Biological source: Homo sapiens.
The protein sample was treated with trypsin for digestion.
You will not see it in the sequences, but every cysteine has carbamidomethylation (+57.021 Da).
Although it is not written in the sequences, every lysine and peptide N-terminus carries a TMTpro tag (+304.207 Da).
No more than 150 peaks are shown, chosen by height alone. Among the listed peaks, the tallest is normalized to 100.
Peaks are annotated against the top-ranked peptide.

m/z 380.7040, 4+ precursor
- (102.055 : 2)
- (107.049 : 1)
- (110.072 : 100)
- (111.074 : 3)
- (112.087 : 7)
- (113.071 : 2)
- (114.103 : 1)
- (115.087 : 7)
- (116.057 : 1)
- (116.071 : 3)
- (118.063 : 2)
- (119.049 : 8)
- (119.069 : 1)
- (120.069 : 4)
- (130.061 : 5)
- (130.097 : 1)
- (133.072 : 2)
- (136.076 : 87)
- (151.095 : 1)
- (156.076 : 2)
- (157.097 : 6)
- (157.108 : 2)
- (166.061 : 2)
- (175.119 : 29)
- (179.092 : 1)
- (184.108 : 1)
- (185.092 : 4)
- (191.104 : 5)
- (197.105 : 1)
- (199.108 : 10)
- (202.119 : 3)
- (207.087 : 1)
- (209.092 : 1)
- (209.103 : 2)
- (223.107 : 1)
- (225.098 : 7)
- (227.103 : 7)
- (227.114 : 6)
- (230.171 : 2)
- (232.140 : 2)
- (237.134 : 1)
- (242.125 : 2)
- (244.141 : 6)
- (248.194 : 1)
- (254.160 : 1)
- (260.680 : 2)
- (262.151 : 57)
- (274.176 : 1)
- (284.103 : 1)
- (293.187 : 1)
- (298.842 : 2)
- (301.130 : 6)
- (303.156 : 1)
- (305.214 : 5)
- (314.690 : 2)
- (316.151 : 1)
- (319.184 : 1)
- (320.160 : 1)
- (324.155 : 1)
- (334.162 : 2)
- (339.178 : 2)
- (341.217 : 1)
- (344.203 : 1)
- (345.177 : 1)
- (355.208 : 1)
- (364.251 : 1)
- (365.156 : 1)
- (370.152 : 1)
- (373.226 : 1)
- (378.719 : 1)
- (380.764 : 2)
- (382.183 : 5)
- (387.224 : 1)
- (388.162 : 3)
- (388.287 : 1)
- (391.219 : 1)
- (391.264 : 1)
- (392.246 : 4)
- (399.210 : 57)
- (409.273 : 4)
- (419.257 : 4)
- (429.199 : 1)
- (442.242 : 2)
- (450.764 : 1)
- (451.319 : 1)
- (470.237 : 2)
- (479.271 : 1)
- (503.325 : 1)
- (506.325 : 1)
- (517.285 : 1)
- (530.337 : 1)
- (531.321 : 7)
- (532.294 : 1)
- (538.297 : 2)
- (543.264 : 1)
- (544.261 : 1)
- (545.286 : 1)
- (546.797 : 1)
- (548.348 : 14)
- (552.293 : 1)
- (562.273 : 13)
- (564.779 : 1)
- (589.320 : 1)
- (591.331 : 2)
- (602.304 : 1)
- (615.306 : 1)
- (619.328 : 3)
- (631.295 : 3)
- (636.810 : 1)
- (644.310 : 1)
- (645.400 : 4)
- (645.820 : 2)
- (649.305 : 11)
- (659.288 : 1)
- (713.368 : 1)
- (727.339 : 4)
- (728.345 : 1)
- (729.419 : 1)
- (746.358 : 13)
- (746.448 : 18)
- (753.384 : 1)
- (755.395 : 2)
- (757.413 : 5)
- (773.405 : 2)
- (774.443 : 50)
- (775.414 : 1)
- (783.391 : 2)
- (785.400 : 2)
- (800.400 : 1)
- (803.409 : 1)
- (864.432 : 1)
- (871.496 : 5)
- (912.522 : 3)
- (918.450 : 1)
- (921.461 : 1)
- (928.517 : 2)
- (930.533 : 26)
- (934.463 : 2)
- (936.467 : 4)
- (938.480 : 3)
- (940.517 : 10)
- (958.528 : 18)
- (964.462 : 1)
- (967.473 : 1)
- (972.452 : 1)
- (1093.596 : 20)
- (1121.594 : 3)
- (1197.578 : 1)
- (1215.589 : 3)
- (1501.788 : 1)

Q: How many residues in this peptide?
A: The peptide is 10 residues long.

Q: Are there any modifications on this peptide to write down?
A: No modifications to list.

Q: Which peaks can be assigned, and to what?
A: 175.119 is y1 +R | 262.151 is y2 +S | 399.210 is y3 +H | 562.273 is y4 +Y | 649.305 is y5 +S | 746.358 is y6 +P | 972.452 is y8 +PE | 564.779 is y9^2+ +R | 392.246 is b1 +S | 548.348 is b2 +R | 645.400 is b3 +P | 774.443 is b4 +E | 871.496 is b5 +P | 958.528 is b6 +S | 1121.594 is b7 +Y | 157.108 is y1-18 | 244.141 is y2-18 | 191.104 is y3-18^2+ | 544.261 is y4-18 | 631.295 is y5-18 | 316.151 is y5-18^2+ | 429.199 is y7-18^2+ | 530.337 is b2-18 | 531.321 is b2-17 | 314.690 is b3-17^2+ | 757.413 is b4-17 | 378.719 is b4-18^2+ | 940.517 is b6-18 | 552.293 is b7-18^2+ | 364.251 is a1 | 746.448 is a4 | 930.533 is a6 | 1093.596 is a7 | 157.097 is internal-PS-28 | 185.092 is internal-PS | 197.105 is internal-HS-28 | 199.108 is internal-PE-28 | 207.087 is internal-HS-18 | 209.092 is internal-PE-18 | 225.098 is internal-HS | 227.103 is internal-PE | 254.160 is internal-RP | 301.130 is internal-YH | 324.155 is internal-PEP | 370.152 is internal-SYH-18 | 388.162 is internal-SYH | 102.055 is E immonium | 110.072 is H immonium | 112.087 is R-17 immonium | 136.076 is Y immonium | 305.214 is whole tag | 111.074 is H immonium isotope

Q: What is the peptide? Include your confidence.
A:
1. SRPEPSYHSR (near certain)

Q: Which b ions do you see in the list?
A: b1, b2, b3, b4, b5, b6 and b7.

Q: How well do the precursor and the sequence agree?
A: We calculate m/z 380.7039, so the error is +0.3 ppm.

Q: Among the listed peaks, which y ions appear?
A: y1, y2, y3, y4, y5, y6, y8 and y9.

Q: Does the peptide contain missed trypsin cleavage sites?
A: No.